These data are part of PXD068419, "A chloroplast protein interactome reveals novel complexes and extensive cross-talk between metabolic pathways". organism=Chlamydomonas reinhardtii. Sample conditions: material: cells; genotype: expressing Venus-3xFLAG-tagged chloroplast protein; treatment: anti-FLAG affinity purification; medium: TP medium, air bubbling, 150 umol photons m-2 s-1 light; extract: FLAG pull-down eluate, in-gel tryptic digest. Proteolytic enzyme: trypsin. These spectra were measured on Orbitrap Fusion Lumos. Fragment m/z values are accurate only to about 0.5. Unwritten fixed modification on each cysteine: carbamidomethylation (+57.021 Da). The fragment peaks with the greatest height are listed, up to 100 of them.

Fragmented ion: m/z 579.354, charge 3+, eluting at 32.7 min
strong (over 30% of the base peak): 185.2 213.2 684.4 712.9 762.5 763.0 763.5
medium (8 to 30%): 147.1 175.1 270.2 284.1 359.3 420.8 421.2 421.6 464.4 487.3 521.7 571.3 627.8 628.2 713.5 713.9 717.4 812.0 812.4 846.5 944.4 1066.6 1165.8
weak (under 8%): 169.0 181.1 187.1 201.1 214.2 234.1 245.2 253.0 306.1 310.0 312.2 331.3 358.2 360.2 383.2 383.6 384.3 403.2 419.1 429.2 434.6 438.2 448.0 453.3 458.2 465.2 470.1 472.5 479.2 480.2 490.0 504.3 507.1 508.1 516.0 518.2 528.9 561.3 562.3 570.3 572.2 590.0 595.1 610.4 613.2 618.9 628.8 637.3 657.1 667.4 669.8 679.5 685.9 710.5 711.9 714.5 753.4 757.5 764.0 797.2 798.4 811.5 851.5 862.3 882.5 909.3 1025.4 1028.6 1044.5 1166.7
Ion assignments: y1 at 175.1, y3 at 359.3, y6 at 684.4, y7^2 at 420.8, y9^2 at 521.7, y10^2 at 571.3, y11^2 at 628.2, y13^2 at 712.9, y14^2 at 762.5, y15^2 at 812.0, b2 at 213.2, b3 at 312.2, y2-18 at 270.2, b5-18 at 464.4, a2 at 185.2, a3 at 284.1, y3 isotope at 360.2
Possible sequences: {"LVVGLLVSDRPIDALR": "confident, 99%"}
Mods: none
Calculated monoisotopic mass: 1735.0356 Da
Matched intensity: 43%
Backbone bonds with an ion: 10 of 15
Source protein: Uncharacterized protein (CHLRE_12g497350v5, A0A2K3D3G3)
Position in protein: 468-483
Protein's organism: Chlamydomonas reinhardtii
Order not fixed by the main ion series: G4-L5, S8-D9, P11-D13, A14-L15